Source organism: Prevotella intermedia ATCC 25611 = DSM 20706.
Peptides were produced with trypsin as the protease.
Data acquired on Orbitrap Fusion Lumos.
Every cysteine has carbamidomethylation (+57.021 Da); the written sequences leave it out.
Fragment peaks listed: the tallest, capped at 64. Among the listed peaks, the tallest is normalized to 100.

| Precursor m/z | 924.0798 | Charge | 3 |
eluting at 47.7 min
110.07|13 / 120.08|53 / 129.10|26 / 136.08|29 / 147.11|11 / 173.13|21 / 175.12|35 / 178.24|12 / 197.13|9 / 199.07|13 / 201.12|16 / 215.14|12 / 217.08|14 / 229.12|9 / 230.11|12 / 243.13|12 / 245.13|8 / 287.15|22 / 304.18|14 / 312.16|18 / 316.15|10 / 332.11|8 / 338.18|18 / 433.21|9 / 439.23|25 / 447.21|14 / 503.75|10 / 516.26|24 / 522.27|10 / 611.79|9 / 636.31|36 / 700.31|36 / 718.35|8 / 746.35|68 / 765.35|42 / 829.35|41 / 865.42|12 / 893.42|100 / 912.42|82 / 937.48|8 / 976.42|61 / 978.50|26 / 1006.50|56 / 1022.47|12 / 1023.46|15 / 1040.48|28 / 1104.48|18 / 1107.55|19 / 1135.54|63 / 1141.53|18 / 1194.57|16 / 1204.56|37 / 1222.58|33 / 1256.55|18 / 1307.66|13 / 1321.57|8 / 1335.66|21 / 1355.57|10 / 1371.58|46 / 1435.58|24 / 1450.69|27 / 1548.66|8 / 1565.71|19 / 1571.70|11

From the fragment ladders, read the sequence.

Precursor: m/z 924.0798; charge: 3+; neutral mass: 2769.218 Da.

Start at 19.018 (water plus a proton) and follow the y series from the C-terminus:
y1 175.12: +156.10 = R
y2 338.18: +163.06 = Y
y3 439.23: +101.05 = T
y5 700.31: +261.08 = a gap consistent with C(+57.02) + T, or M(+15.99) + N
y6 829.35: +129.04 = E
y7 976.42: +147.07 = F
y8 1104.48: +128.06 = Q
y ion 1435.58: +331.10 = a gap of unknown composition
y ion 1548.66: +113.08 = L/I
Delta mass, final y ion to intact peptide (MH+): 1221.56 = a gap of unknown composition

b series, reading in from the N-terminus, initial value a proton (1.007):
b2 304.18: +303.17 = a gap consistent with F + R
b4 516.26: +212.08 = a gap consistent with D + P
b6 746.35: +230.09 = a gap consistent with E + T, or M + V
b7 893.42: +147.07 = F
b8 1006.50: +113.08 = L/I
b9 1135.54: +129.04 = E
b10 1222.58: +87.04 = S
b11 1335.66: +113.08 = L/I
b12 1450.69: +115.03 = D
b13 1565.71: +115.02 = D

b 1565.71 plus y 1104.48 differs from the neutral mass plus two protons by 101.04 = T

These steps get as far as <303.17><212.08><230.09>FLESLDDTQFE<261.08>TYR, leaving the gaps open. Read L as L or I.

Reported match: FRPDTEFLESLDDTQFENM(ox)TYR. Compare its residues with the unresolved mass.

303.17 = FR (calculated 303.170)
212.08 = PD (calculated 212.080)
230.09 = TE (calculated 230.090)
261.08 = NM(ox) (calculated 261.078)
Total: 2769.223 Da calculated, 2769.218 Da from the precursor.

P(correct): 99%
Fragment annotation:
- 120.08: F immonium
- 136.08: Y immonium
- 173.13: internal-SL-CO
- 175.12: y1
- 199.07: internal-DT-H2O
- 201.12: internal-SL
- 215.14: internal-LE-CO
- 217.08: internal-DT
- 229.12: internal-LD
- 230.11: internal-TQ
- 243.13: internal-LE
- 287.15: b2-NH3
- 304.18: b2
- 316.15: internal-SLD
- 332.11: internal-DDT
- 338.18: y2
- 439.23: y3
- 447.21: b7²⁺
- 503.75: b8²⁺
- 516.26: b4
- 522.27: y4-CH4SO
- 611.79: b10²⁺
- 636.31: y5-CH4SO
- 700.31: y5
- 718.35: a6
- 746.35: b6
- 765.35: y6-CH4SO
- 829.35: y6
- 865.42: a7
- 893.42: b7
- 912.42: y7-CH4SO
- 976.42: y7
- 978.50: a8
- 1006.50: b8
- 1040.48: y8-CH4SO
- 1104.48: y8
- 1107.55: a9
- 1135.54: b9
- 1141.53: y9-CH4SO
- 1194.57: a10
- 1204.56: b10-H2O
- 1222.58: b10
- 1256.55: y10-CH4SO
- 1307.66: a11
- 1335.66: b11
- 1371.58: y11-CH4SO
- 1435.58: y11
- 1450.69: b12
- 1548.66: y12
- 1565.71: b13
- 1571.70: y13-CH4SO